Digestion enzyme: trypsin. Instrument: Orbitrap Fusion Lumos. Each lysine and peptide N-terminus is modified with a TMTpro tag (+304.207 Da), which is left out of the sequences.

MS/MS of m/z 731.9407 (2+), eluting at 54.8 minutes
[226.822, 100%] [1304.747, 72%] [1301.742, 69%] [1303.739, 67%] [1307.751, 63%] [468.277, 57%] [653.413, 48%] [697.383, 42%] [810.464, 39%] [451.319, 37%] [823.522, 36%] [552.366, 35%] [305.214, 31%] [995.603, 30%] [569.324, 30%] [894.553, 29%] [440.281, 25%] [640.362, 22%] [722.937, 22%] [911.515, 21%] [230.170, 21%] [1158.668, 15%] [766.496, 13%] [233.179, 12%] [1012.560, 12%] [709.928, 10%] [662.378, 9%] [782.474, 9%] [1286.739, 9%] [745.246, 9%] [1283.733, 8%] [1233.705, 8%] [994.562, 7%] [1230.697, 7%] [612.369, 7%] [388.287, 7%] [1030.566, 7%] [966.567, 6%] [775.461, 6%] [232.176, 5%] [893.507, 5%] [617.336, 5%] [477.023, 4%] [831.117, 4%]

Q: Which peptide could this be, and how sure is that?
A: YTAGLTTK (confidence 99%)

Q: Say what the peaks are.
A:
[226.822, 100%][?] [1304.747, 72%][?] [1301.742, 69%][?] [1303.739, 67%][?] [1307.751, 63%][?] [468.277, 57%][b1] [653.413, 48%][y3] [697.383, 42%][b4] [810.464, 39%][b5] [451.319, 37%][y1] [823.522, 36%][y5] [552.366, 35%][y2] [305.214, 31%][intact tag] [995.603, 30%][y7] [569.324, 30%][b2] [894.553, 29%][y6] [440.281, 25%][a1] [640.362, 22%][b3] [722.937, 22%][prec-H2O²⁺] [911.515, 21%][b6] [230.170, 21%][?] [1158.668, 15%][?] [766.496, 13%][y4] [233.179, 12%][?] [1012.560, 12%][b7] [709.928, 10%][?] [662.378, 9%][?] [782.474, 9%][a5] [1286.739, 9%][?] [745.246, 9%][?] [1283.733, 8%][?] [1233.705, 8%][?] [994.562, 7%][?] [1230.697, 7%][?] [612.369, 7%][a3] [388.287, 7%][?] [1030.566, 7%][?] [966.567, 6%][?] [775.461, 6%][?] [232.176, 5%][?] [893.507, 5%][b6-H2O] [617.336, 5%][?] [477.023, 4%][?] [831.117, 4%][?]